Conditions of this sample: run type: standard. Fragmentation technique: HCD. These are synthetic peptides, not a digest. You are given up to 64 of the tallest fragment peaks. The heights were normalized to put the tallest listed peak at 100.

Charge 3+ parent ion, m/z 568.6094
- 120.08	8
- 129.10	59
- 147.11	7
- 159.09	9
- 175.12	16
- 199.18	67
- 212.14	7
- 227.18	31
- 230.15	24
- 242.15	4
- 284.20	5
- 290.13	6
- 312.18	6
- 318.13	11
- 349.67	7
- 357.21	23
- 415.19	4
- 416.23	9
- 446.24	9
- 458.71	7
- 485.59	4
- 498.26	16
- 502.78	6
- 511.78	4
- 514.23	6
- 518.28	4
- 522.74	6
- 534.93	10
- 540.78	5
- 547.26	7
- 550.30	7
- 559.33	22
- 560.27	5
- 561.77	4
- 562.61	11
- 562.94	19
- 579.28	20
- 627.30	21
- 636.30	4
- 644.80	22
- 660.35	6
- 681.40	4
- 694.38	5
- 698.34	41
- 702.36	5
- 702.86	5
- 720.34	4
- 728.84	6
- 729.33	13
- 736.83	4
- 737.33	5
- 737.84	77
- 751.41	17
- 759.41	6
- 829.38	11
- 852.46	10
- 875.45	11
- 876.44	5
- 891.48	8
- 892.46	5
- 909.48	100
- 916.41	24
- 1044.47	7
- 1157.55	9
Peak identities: imm(W) = 159.09 | y1 = 175.12 | b2-18 = 212.14 | b2 = 230.15 | int LQ = 242.15 | int WM-28 = 290.13 | y2 = 312.18 | int WM = 318.13 | y5^2 = 349.67 | y6^2 = 415.19 | b3 = 416.23 | y7^2 = 458.71 | y3 = 498.26 | y8-17^2 = 514.23 | y8^2 = 522.74 | y12^3 = 534.93 | b4 = 547.26 | prec-18^3 = 562.61 | prec-17^3 = 562.94 | y9^2 = 579.28 | y4 = 627.30 | y10^2 = 644.80 | b5 = 660.35 | y5 = 698.34 | y11-18^2 = 728.84 | y11-17^2 = 729.33 | y11^2 = 737.84 | y6 = 829.38 | b7 = 875.45 | y7 = 916.41 | y8 = 1044.47 | y9 = 1157.55
Putative IDs: {"TKWMLQSMAEWHR": "very strong"}
Chemical formula: C76H114N22O19S2; Error: -0.5 ppm; Share of listed intensity explained: 50%; Bond coverage: 12 of 12; Residues the ladder does not order: none